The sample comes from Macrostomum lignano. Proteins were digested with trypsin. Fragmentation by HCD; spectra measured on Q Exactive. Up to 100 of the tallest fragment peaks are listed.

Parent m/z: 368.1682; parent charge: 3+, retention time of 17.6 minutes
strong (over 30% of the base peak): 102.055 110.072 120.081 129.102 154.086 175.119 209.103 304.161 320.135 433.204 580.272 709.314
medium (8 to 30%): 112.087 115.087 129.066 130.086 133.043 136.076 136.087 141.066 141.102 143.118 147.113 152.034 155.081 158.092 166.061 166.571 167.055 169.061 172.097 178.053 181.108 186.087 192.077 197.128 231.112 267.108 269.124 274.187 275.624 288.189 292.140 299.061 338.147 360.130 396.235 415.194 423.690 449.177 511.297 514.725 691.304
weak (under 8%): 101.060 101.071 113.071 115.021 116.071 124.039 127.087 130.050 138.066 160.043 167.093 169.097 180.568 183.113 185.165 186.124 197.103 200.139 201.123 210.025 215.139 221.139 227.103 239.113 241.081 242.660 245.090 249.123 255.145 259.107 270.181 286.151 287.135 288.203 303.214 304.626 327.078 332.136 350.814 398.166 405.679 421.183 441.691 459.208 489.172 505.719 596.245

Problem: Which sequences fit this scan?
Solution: GQAHEFEER (0.99)

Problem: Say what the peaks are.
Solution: 101.071 [immonium Q], 102.055 [immonium E], 110.072 [immonium H], 112.087 [immonium R-NH3], 120.081 [immonium F], 158.092 [a2], 169.061 [b2-NH3], 175.119 [y1], 186.087 [b2], 239.113 [b3-H2O], 286.151 [y2-H2O], 287.135 [y2-NH3], 304.161 [y2], 320.135 [internal AHE-H2O], 338.147 [internal AHE], 415.194 [y3-H2O], 423.690 [y6²⁺], 433.204 [y3], 459.208 [y7²⁺], 514.725 [y8-NH3²⁺], 580.272 [y4], 691.304 [y5-H2O], 709.314 [y5]

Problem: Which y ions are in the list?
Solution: y1, y2, y3, y4, y5, y6 and y7.

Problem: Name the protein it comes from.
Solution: Receptor protein-tyrosine kinase (A0A1I8GUD0), residues 1083 to 1091; number of other genes with the same peptide: 2.